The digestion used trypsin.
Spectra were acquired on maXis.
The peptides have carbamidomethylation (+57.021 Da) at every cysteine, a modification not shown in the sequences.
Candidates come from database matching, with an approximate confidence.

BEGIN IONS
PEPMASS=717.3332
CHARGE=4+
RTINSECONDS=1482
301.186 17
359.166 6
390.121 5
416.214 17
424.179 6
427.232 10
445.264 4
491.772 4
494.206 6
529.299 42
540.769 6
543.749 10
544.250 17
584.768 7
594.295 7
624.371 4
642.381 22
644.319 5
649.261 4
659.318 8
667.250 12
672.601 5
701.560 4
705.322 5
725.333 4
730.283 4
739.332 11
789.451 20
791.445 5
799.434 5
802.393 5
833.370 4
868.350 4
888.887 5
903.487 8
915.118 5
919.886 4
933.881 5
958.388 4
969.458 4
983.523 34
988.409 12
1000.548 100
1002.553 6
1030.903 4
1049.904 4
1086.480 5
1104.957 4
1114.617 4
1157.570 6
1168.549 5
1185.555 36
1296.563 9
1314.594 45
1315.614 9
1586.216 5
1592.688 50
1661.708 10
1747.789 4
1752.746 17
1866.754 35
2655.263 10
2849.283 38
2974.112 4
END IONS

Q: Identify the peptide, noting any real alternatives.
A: KEEYGHNEVVEYDCNPNFIIN[Deamidated]GPK
Assignment confidence: 99%

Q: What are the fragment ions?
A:
- y3, 301.186
- y4, 416.214
- b8(2+), 494.206
- y5, 529.299
- b9(2+), 543.749
- b10-17(2+), 584.768
- y6, 642.381
- b12(2+), 739.332
- y7, 789.451
- b14-17(2+), 868.350
- y8, 903.487
- b15(2+), 933.881
- y9-17, 983.523
- y9, 1000.548
- b17-17(2+), 1030.903
- b9, 1086.480
- b10, 1185.555
- b11-18, 1296.563
- b11, 1314.594
- b13, 1592.688
- b15, 1866.754

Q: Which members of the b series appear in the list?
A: b8, b9, b10, b11, b12, b13 and b15.